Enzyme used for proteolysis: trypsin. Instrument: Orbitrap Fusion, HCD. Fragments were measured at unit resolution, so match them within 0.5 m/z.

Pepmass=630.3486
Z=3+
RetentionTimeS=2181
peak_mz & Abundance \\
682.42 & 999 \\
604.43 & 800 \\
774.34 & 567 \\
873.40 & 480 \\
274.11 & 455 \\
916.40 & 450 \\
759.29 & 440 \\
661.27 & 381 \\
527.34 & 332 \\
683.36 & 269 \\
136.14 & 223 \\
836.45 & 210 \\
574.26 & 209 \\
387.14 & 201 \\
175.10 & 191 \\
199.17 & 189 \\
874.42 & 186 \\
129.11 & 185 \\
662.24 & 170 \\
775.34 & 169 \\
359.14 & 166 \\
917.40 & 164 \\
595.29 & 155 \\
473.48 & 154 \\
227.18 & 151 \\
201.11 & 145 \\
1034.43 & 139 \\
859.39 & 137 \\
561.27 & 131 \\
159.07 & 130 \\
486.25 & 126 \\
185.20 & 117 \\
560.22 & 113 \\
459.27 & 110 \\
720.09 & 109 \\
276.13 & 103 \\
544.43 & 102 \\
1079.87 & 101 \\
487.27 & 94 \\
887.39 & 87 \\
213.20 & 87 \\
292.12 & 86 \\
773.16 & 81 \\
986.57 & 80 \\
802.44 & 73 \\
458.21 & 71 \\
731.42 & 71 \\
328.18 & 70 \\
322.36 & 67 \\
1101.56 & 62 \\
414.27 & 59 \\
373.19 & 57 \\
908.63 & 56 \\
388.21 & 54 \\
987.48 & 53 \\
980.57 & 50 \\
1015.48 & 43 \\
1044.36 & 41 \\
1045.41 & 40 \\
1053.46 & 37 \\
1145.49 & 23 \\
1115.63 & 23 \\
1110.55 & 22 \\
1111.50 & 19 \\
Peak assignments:
- y1 +R, 175.10
- y6, 574.26
- y8 +ID, 802.44
- y9 +G, 859.39
- y10 +G, 916.40
- y11 +H, 1053.46
- y11(2+), 527.34
- y12 +G, 1110.55
- y13(2+) +P, 604.43
- b6, 682.42
- b8 +PG, 836.45
- b11(2+) +HGG, 544.43
- b16(2+), 773.16
- y3-NH3, 328.18
- y13-H2O(2+), 595.29
- a1, 129.11
- b6 M+1, 683.36
- y10 M+1, 917.40
- y12 M+1, 1111.50
Putative peptide: RVVVLDPGHGGIDTGAIGR
Estimated probability: 99%
Modifications: none | Elemental formula: C81H137N27O25 | Monoisotopic mass: 1888.0279 Da | Explained intensity: 41% | Cleavages seen: 9 of 18 | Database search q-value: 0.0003 | Residues whose order the peaks leave open: R1-D6, I12-D13, T14-A16, I17-G18